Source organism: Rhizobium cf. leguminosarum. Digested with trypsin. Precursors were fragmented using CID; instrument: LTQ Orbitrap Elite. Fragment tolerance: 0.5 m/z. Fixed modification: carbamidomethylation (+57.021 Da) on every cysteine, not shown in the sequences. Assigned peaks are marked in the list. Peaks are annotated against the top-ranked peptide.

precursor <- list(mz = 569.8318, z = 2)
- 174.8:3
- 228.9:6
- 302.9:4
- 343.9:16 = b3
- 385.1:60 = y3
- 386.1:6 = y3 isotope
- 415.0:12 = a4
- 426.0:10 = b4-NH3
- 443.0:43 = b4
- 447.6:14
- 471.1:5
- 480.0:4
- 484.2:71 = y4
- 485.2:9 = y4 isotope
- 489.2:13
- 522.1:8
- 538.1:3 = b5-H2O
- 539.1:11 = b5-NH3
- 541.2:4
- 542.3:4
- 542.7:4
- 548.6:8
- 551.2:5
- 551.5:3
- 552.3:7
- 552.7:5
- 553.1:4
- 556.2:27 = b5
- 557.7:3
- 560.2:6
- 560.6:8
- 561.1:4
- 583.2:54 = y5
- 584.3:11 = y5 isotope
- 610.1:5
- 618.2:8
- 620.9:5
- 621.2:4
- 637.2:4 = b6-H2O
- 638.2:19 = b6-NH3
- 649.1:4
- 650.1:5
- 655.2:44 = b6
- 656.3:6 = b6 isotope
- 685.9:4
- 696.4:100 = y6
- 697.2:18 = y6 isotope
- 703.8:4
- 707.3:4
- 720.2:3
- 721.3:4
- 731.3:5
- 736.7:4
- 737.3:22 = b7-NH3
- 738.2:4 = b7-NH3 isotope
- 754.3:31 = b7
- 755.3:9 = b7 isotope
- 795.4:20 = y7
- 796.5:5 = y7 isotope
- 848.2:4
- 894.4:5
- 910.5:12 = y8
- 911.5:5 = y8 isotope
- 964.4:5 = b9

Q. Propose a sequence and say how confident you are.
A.
1. NNDVLVVPIR (confidence 0.99)

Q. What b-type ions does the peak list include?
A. b3, b4, b5, b6, b7 and b9.